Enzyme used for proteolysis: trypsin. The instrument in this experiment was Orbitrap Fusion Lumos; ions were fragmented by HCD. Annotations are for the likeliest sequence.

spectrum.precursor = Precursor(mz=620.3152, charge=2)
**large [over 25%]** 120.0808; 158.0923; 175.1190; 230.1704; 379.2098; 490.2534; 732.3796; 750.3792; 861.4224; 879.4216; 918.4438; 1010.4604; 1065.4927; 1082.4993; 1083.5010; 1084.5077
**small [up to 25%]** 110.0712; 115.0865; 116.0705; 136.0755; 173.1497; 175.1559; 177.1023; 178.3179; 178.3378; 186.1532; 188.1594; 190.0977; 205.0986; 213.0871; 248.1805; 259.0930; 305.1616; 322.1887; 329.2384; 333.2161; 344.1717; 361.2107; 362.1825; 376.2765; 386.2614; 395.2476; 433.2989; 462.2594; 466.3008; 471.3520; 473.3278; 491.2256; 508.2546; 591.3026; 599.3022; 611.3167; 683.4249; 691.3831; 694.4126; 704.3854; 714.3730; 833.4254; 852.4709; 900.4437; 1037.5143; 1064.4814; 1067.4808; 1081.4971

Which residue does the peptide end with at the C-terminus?
Arginine, written R.

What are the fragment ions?
y1 175.1190, y2 322.1887, y3 379.2098, y4 508.2546, y6 750.3792, y7 879.4216, b1 361.2107, b2 490.2534, b4 732.3796, b5 861.4224, b6 918.4438, y1-NH3 158.0923, y2-NH3 305.1616, y3-NH3 362.1825, y4-NH3 491.2256, b4-H2O 714.3730, a1 333.2161, a2 462.2594, a3 591.3026, a4 704.3854, a5 833.4254, precursor-H2O²⁺ 611.3167, int. GF-CO 177.1023, int. GF 205.0986, int. EE 259.0930, imm. F 120.0808, tag ion 230.1704

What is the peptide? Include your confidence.
1. (tmt)-MEEIEGFR - almost certain, 99%

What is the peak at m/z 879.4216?
m/z 879.4216 corresponds to y7, i.e. the last 7 residues (EEIEGFR), charge 1+.

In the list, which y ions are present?
y1, y2, y3, y4, y6 and y7.